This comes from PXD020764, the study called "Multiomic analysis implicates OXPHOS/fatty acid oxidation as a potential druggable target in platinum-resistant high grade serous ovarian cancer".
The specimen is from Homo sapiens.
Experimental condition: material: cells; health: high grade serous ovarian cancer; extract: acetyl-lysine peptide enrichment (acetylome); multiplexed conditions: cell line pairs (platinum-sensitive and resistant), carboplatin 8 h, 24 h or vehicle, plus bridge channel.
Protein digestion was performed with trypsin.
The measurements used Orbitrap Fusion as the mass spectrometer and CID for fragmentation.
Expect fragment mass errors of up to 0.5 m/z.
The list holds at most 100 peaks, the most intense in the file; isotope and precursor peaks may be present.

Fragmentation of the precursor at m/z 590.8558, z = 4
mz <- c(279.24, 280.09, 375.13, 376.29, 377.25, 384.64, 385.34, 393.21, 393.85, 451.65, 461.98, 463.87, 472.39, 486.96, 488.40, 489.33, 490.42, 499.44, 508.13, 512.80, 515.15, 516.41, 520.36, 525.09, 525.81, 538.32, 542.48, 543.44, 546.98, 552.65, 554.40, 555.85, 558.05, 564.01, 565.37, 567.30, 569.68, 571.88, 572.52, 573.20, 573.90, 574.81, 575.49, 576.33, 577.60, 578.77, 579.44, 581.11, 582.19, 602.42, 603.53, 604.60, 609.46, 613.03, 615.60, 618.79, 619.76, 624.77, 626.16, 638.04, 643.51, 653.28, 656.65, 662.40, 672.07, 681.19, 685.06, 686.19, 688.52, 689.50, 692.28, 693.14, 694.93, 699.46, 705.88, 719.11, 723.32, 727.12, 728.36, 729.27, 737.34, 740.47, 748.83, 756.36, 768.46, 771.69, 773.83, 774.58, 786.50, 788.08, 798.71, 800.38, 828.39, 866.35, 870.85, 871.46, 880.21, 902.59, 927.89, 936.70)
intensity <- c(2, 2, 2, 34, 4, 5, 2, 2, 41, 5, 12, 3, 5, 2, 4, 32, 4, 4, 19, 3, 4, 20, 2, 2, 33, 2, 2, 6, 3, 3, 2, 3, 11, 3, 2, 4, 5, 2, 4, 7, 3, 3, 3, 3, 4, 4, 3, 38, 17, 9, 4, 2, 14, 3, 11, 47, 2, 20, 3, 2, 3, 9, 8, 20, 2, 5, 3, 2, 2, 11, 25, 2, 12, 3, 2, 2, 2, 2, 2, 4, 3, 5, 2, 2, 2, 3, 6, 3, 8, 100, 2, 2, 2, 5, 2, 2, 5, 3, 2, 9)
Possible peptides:
1) [TMT6plex]-GLLINFIHHNWPSLLK[TMT6plex]	near certain, 99%
Modifications: a TMT 6/10/11-plex tag on the N-terminus and a TMT 6/10/11-plex tag on K16 | Explained intensity: 48% | Backbone bonds with an ion: 8 of 15 | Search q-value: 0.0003 | Source protein: DNA topoisomerase 2-beta (TOP2B, Q02880) | Location: 572-587 | Organism: Homo sapiens | Neutral mass: 2359.394 Da | Stretches of unproven order: L2-N5, F6-N10
Marked peaks:
y_1	376.29
y_1 13C	377.25
y_5^2+	393.85
y_2	489.33
y_2 13C	490.42
b_11^3+	525.81
b_12^3+	558.05
y_3	602.42
y_3 13C	603.53
b_14^3+	624.77
b_15^3+	662.40
y_4	689.50
y_15^3+	692.28
b_10^2+	694.93
b_5	740.47
y_5-18	768.46
y_5	786.50
b_11^2+	788.08
b_14^2+	936.70